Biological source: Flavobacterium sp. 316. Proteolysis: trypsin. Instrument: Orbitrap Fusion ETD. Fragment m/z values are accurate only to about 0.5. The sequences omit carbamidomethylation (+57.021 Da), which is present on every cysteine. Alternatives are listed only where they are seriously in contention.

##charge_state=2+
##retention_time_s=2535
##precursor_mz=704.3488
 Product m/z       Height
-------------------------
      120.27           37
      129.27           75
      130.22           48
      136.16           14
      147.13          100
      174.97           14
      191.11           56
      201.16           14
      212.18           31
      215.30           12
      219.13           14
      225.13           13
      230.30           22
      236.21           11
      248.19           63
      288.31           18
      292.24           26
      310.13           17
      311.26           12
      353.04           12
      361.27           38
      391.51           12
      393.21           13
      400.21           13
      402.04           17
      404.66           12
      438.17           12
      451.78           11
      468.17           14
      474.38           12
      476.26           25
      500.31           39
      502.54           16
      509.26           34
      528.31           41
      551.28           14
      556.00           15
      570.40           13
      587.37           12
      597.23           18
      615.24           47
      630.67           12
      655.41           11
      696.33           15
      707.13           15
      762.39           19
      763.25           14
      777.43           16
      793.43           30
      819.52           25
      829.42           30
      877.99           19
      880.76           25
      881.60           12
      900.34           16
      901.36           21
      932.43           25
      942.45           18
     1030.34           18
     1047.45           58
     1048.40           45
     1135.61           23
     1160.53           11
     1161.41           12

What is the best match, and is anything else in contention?
FAGDHTFGVDLTK
Est. probability: 0.99

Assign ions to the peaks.
147.13  y1
191.11  a2
201.16  b2-18
219.13  b2
248.19  y2 or a3
361.27  y3
476.26  y4
500.31  y9-18(2+) or a5
509.26  y9(2+)
528.31  b5
762.39  y7-17
932.43  b9
1047.45  b10
1048.40  b10 isotope
1160.53  b11

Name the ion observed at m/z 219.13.
The peak at m/z 219.13 is the ion b2, which here means the first 2 residues (FA), charge 1+.

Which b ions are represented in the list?
b2, b5, b9, b10 and b11.

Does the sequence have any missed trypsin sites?
Zero missed sites.

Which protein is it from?
Por secretion system C-terminal sorting domain-containing protein (NU08_4542, A0A444VSI7, Flavobacterium anhuiense), residues 2552 to 2564 (shared; other genes: 1).